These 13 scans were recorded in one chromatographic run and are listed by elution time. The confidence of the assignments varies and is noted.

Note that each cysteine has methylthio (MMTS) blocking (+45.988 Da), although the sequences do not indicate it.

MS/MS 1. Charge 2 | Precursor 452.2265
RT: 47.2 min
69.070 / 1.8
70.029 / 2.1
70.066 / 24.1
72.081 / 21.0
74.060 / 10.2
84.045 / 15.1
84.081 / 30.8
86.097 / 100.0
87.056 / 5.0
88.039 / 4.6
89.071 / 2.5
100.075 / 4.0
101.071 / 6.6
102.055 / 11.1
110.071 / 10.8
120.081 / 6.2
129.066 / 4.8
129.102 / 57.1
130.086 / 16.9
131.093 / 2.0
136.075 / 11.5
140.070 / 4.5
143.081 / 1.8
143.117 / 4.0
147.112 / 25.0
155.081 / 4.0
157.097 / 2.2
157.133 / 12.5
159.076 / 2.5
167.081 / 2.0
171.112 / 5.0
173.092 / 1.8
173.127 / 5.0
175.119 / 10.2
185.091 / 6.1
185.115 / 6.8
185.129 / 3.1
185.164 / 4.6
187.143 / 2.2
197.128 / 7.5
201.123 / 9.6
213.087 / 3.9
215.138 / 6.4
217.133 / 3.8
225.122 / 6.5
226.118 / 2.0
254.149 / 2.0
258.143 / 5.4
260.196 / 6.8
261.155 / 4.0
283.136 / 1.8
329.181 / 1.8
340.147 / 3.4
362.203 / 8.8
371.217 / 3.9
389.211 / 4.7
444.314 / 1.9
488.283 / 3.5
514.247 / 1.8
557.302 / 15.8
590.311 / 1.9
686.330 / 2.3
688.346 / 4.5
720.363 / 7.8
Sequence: no peptide assigned

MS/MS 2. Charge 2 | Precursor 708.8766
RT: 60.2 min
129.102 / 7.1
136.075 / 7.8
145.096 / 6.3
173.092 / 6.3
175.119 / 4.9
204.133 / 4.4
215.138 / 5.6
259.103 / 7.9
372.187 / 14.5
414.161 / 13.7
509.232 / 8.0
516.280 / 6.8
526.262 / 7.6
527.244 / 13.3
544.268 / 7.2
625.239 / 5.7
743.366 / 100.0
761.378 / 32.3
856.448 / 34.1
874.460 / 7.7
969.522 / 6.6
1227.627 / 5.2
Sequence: no confident match

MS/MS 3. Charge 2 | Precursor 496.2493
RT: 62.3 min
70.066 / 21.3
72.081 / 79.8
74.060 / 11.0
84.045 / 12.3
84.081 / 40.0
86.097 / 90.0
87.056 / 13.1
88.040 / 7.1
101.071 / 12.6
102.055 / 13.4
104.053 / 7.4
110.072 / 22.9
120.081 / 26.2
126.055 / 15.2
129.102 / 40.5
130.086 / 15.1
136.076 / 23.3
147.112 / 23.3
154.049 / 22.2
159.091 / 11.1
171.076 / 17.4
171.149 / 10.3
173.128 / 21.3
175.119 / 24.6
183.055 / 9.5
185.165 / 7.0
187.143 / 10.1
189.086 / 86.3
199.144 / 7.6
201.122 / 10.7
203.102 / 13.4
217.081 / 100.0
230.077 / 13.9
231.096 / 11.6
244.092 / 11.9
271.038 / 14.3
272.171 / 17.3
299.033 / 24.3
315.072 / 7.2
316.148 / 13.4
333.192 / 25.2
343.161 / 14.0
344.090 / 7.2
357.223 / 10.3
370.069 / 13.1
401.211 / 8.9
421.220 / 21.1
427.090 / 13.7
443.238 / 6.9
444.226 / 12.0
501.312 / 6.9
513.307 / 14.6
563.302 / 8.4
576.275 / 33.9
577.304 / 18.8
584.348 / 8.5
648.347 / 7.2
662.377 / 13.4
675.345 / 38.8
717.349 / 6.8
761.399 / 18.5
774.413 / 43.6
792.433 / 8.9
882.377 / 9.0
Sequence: no confident match

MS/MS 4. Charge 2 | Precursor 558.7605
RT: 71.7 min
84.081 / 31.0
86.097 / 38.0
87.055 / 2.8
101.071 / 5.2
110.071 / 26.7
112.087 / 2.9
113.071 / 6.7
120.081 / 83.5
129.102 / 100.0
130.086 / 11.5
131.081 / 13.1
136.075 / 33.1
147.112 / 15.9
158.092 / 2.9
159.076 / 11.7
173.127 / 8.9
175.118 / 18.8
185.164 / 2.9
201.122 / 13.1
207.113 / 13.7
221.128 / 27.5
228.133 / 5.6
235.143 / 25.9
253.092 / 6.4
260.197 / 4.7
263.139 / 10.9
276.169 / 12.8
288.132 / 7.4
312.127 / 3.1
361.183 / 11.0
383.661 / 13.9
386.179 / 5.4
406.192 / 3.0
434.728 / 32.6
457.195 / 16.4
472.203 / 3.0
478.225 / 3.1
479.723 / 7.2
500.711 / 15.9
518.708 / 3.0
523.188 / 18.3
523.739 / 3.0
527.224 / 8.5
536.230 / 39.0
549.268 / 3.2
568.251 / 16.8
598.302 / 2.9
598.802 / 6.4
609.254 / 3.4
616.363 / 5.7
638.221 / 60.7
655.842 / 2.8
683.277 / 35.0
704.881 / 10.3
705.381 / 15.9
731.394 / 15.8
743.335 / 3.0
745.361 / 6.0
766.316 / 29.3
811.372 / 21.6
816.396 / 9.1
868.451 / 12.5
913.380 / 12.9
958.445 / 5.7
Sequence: unassigned

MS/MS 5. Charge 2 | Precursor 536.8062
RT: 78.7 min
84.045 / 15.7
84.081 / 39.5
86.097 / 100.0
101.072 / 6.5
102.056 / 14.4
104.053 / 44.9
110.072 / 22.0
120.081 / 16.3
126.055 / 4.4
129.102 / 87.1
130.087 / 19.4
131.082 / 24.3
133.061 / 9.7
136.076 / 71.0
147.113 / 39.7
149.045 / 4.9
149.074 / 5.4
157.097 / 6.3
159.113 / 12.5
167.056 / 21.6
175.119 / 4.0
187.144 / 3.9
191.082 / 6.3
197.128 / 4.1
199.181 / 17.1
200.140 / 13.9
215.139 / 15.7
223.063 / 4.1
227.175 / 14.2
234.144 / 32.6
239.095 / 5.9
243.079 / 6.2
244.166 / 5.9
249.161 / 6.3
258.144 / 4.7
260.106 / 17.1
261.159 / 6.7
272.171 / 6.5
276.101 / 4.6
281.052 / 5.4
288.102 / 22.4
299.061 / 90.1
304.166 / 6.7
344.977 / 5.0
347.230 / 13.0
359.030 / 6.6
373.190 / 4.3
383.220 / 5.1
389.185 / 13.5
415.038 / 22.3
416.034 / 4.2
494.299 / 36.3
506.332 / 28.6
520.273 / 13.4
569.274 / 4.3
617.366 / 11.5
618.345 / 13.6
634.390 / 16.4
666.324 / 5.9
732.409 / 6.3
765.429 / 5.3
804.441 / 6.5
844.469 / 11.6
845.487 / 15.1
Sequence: unknown

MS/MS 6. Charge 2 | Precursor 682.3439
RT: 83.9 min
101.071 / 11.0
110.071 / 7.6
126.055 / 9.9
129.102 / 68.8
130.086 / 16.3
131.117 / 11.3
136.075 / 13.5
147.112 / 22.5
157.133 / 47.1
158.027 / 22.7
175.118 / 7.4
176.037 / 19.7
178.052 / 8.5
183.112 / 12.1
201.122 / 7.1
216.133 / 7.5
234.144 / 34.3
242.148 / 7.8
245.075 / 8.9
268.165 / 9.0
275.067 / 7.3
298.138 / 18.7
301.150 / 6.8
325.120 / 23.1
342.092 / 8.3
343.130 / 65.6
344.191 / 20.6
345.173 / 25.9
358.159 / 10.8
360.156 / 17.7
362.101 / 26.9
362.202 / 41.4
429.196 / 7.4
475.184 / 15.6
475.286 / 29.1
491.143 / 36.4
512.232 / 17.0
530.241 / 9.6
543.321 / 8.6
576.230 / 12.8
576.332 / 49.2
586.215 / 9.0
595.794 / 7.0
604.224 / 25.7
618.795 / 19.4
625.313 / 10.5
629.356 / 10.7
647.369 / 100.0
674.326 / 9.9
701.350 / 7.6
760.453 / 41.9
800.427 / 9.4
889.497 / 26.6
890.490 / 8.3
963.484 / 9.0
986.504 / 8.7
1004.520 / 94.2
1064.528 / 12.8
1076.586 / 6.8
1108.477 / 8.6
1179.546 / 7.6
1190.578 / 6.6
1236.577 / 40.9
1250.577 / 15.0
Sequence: no reliable match

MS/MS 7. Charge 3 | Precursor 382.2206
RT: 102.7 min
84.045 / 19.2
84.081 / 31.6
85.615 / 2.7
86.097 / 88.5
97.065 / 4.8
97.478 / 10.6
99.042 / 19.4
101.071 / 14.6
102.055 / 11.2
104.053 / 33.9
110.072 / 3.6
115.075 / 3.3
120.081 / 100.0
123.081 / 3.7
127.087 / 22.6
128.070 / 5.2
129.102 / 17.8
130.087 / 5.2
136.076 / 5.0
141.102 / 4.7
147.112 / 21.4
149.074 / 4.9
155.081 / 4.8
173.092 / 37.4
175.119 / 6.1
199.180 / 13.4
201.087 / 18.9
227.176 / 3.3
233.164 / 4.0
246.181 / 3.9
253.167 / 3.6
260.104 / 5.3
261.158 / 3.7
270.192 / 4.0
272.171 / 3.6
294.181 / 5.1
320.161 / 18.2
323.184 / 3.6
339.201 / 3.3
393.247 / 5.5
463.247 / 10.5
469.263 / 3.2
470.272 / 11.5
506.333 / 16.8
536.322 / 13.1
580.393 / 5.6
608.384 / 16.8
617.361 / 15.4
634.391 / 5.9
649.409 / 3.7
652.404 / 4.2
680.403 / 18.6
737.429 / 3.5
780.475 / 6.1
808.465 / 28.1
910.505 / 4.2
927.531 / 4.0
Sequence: no reliable match

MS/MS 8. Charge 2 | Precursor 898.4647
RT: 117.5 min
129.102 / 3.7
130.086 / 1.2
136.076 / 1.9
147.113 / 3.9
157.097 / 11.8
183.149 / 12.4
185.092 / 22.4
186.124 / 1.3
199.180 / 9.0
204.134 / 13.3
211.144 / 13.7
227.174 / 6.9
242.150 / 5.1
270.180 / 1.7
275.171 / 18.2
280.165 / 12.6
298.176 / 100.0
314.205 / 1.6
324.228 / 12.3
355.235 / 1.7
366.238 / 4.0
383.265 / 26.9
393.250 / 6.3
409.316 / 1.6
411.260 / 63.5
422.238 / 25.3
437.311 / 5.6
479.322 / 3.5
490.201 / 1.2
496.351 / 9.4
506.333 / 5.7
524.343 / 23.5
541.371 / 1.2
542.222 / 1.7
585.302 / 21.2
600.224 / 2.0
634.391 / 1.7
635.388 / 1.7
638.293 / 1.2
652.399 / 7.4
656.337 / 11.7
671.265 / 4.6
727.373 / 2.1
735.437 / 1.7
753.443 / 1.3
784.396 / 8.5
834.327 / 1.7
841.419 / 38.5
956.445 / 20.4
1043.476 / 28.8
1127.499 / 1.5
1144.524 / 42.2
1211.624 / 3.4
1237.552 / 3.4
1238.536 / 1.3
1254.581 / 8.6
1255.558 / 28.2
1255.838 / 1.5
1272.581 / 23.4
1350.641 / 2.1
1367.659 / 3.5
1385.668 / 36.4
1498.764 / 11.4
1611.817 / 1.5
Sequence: no reliable match

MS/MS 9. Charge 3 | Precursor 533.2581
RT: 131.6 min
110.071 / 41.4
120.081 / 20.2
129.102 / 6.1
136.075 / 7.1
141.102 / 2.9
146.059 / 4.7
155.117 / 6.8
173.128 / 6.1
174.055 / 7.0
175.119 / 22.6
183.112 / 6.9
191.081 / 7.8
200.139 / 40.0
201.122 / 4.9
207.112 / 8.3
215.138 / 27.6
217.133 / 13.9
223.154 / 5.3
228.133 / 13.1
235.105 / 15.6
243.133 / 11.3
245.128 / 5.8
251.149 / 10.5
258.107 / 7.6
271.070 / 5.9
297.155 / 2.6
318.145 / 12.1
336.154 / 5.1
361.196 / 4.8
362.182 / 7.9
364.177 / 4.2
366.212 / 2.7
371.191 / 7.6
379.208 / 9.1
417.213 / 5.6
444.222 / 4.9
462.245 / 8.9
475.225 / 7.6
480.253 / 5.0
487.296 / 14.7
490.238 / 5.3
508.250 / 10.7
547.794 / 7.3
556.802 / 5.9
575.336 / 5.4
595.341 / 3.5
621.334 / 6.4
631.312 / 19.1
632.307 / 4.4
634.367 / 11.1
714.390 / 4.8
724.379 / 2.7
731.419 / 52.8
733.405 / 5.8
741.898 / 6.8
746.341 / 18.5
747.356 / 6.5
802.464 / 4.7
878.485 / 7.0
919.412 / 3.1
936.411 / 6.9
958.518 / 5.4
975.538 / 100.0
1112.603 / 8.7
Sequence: none found

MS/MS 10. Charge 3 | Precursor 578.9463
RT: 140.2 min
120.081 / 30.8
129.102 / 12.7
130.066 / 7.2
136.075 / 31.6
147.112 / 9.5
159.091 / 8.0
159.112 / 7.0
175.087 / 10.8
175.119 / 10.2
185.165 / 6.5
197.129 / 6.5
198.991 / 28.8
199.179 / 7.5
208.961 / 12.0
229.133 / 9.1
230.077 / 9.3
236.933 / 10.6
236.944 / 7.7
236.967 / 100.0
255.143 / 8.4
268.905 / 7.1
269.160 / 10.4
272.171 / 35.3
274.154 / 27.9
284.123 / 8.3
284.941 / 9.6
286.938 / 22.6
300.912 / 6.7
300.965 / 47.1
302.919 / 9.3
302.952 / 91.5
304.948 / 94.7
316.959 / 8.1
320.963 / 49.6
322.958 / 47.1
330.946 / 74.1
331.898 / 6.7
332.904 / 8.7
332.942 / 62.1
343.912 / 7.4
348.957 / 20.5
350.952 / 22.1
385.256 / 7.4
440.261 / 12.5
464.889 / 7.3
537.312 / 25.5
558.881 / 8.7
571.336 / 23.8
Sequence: unassigned

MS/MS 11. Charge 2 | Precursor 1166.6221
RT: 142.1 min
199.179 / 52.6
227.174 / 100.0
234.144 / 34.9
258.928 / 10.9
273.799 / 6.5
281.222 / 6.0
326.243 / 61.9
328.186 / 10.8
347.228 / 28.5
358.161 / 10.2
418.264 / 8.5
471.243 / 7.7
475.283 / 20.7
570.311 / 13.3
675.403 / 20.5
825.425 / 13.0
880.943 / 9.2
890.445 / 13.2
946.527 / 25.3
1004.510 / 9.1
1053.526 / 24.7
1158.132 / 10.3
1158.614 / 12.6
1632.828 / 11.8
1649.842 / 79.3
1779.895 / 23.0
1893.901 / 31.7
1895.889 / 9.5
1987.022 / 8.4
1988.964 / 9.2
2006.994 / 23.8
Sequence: unassigned

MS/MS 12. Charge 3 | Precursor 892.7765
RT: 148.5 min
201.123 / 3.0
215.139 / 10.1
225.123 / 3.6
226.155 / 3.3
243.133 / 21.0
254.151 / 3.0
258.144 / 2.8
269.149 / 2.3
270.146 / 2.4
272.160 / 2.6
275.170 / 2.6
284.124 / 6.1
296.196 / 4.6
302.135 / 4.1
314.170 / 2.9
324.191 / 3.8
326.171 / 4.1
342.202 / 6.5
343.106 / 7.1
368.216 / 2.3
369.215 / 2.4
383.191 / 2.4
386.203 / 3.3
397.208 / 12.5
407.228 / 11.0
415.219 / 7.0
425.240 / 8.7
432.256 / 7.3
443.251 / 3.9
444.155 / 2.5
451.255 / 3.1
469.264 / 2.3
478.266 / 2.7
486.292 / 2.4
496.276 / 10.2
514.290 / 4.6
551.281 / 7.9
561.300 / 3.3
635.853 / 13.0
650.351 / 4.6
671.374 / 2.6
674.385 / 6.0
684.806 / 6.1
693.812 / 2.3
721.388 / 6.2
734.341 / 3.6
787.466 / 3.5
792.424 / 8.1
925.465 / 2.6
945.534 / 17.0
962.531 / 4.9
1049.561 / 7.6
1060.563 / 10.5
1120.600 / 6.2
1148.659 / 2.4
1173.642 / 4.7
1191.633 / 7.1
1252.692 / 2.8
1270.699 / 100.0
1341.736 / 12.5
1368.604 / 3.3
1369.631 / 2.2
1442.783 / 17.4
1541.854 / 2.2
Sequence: unknown

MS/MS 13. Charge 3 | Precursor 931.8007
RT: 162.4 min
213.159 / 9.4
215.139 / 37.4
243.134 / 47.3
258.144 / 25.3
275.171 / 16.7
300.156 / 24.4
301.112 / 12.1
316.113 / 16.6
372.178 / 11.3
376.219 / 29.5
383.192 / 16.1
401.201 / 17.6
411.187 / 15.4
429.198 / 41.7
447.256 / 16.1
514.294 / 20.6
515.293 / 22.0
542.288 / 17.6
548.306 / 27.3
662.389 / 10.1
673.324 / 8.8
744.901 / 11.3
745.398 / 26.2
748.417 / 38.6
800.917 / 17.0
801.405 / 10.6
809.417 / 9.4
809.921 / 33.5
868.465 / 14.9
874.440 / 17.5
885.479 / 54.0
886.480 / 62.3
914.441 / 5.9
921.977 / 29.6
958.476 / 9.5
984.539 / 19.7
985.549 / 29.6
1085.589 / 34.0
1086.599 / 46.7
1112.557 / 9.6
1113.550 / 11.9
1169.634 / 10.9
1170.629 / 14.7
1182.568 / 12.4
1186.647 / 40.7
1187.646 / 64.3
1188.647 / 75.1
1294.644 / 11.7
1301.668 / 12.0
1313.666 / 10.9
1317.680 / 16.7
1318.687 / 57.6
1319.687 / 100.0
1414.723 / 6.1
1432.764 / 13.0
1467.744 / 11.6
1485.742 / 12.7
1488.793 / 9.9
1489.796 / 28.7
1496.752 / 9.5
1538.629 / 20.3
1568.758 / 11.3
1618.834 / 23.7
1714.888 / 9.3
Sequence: no peptide assigned

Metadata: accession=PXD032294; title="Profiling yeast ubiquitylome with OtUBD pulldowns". Organism(s): Saccharomyces cerevisiae. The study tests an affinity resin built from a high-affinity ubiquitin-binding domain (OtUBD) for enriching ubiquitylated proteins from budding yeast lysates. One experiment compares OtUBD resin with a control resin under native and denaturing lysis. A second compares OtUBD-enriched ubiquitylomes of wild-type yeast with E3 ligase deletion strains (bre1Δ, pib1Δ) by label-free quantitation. Sample conditions: material: whole cell lysate, affinity pulldown eluate; medium: YPD; time: mid-exponential phase. The digesting enzyme was trypsin. The spectra were recorded on Q Exactive.